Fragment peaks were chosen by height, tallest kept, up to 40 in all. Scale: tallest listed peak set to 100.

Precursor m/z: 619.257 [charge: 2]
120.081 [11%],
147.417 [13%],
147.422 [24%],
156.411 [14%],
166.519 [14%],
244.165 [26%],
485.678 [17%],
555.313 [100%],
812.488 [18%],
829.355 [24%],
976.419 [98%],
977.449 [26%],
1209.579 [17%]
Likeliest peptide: TC[Carbamidomethyl]FC[Carbamidomethyl]EEHVR
Assignment confidence: 0.90
Measured neutral mass: 1236.499 Da
Order taken from the database: T1-C2, C4-R9
Peak annotations:
  120.081 F immonium
  829.355 y6
  976.419 y7

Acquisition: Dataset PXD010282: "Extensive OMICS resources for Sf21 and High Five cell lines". Species in the dataset: Spodoptera frugiperda and Trichoplusia ni. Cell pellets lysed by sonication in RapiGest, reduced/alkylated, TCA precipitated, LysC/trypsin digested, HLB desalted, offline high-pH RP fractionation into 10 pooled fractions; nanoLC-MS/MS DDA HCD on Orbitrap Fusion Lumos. Experimental condition: strain: High Five; material: cells; extract: tryptic peptides, high pH reversed-phase prefractionated; method: MaxQuant Andromeda peak list, HCD FTMS. The protease here was trypsin. Where isotope peaks gave a fragment's charge, it was converted to its singly charged m/z.